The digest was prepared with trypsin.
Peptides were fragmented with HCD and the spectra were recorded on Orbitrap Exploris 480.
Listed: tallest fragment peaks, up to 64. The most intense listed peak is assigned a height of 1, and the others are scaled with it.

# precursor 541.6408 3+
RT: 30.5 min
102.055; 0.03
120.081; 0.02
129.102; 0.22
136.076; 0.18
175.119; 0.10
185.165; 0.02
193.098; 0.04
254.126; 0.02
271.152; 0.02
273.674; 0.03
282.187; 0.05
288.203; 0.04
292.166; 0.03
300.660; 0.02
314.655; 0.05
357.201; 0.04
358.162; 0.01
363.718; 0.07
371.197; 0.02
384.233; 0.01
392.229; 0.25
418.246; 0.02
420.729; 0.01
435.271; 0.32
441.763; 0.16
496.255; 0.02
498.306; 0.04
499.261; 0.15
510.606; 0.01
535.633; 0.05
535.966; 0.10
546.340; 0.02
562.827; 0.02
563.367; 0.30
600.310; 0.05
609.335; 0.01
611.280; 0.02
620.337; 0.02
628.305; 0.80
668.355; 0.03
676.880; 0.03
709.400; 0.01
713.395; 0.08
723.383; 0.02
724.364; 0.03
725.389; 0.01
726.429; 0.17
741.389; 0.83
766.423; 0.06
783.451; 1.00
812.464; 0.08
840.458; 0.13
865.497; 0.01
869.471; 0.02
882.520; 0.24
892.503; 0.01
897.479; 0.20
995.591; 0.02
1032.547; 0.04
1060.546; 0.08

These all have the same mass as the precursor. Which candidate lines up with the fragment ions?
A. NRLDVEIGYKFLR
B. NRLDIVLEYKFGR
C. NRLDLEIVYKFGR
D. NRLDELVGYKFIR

D.

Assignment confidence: 99%
Fragment ions: [(102.055, "Imm-E"), (120.081, "Imm-F"), (136.076, "Imm-Y"), (175.119, "y1"), (254.126, "b2-NH3"), (271.152, "b2"), (273.674, "y4-NH3(2+)"), (282.187, "y4(2+)"), (288.203, "y2"), (292.166, "int(YK)"), (314.655, "b5(2+)"), (358.162, "int(LDE)"), (363.718, "y5(2+)"), (371.197, "b6(2+)"), (384.233, "b3"), (392.229, "y6(2+)"), (418.246, "y3-NH3"), (420.729, "b7(2+)"), (435.271, "y3"), (441.763, "y7(2+)"), (496.255, "int(GYKF)"), (498.306, "y8(2+)"), (499.261, "b4"), (535.633, "precursor-H2O(3+)"), (535.966, "precursor-NH3(3+)"), (546.340, "y4-NH3"), (562.827, "y9(2+)"), (563.367, "y4"), (600.310, "a5"), (611.280, "b5-NH3"), (620.337, "y10(2+)"), (628.305, "b5"), (668.355, "b11(2+)"), (676.880, "y11(2+)"), (709.400, "y5-NH3"), (713.395, "a6"), (723.383, "b6-H2O"), (724.364, "b6-NH3"), (726.429, "y5"), (741.389, "b6"), (766.423, "y6-NH3"), (783.451, "y6"), (812.464, "a7"), (840.458, "b7"), (865.497, "y7-NH3"), (882.520, "y7"), (897.479, "b8"), (1032.547, "a9"), (1060.546, "b9")]